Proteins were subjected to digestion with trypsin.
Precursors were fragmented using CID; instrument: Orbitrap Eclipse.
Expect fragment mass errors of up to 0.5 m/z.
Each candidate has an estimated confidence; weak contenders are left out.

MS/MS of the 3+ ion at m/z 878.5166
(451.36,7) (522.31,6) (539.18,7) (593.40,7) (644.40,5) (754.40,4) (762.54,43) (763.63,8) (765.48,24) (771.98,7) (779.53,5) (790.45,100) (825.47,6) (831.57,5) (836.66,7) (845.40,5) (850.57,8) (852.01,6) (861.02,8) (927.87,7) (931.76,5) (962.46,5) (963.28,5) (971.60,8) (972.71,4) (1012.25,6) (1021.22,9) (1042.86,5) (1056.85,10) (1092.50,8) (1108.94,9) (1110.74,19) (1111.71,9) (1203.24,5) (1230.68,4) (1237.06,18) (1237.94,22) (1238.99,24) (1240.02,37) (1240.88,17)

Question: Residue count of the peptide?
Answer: It contains 15 residues.

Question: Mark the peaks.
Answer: {"451.36": "y1", "522.31": "y2", "593.40": "y3", "762.54": "b7^2", "771.98": "y9^2", "779.53": "y5", "831.57": "b4", "836.66": "y10^2", "971.60": "b11^2", "1012.25": "b12-18^2", "1021.22": "b12^2", "1056.85": "b13^2", "1108.94": "y14^2", "1110.74": "y8", "1111.71": "y8 iso1"}

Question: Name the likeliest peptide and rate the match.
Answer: [TMTpro]-LWNLMEK[TMTpro]PFSSVAAK[TMTpro]
Chance of being right: 99%

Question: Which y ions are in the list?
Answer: y1, y2, y3, y5, y8, y9, y10 and y14.

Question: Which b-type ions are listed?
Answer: b4, b7, b11, b12 and b13.

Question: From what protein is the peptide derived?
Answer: Potassium voltage-gated channel subfamily V member 2 (KCNV2, Q8TDN2), residues 246 to 260.